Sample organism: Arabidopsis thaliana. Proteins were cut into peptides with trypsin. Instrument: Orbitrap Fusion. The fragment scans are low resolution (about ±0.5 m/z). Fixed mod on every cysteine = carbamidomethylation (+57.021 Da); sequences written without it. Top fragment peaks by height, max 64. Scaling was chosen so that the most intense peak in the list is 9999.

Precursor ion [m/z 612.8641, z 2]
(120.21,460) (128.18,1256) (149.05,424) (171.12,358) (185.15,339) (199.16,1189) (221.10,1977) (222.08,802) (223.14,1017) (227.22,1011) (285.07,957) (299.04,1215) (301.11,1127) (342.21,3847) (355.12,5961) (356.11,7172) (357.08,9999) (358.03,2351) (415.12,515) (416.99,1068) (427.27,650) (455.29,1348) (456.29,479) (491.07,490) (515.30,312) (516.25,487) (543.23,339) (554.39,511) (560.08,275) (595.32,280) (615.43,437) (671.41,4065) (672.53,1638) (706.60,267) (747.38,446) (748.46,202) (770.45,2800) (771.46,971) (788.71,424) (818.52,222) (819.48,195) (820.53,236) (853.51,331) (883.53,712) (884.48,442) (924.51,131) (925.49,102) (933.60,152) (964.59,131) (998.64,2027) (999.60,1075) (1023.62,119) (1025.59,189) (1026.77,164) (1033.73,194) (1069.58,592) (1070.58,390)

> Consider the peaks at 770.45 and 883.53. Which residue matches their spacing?
Spacing 113.08 -> leucine or isoleucine (L/I), residue mass 113.08.

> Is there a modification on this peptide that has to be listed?
Yes - acetylation on the N-terminus.

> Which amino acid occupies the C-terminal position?
Lysine (K)

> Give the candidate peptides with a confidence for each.
[Acetyl]-LADLVGVTLGPK [85%]

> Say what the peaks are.
128.18 -> a1, 199.16 -> a2, 227.22 -> b2, 301.11 -> y3, 342.21 -> b3, 427.27 -> a4, 455.29 -> b4, 456.29 -> b4 isotope, 515.30 -> y5, 554.39 -> b5, 671.41 -> y7, 672.53 -> y7 isotope, 770.45 -> y8, 771.46 -> y8 isotope, 883.53 -> y9, 884.48 -> y9 isotope, 924.51 -> b9, 998.64 -> y10, 999.60 -> y10 isotope, 1069.58 -> y11, 1070.58 -> y11 isotope

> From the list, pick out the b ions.
b2, b3, b4, b5 and b9.

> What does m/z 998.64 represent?
m/z 998.64 is assigned as y10, that is, the last 10 residues (DLVGVTLGPK), charge 1+.

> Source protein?
Chaperonin 60 subunit beta 1, chloroplastic (CPN60B1, P21240), residues 78 to 89 (not unique: other genes encoding it, 7).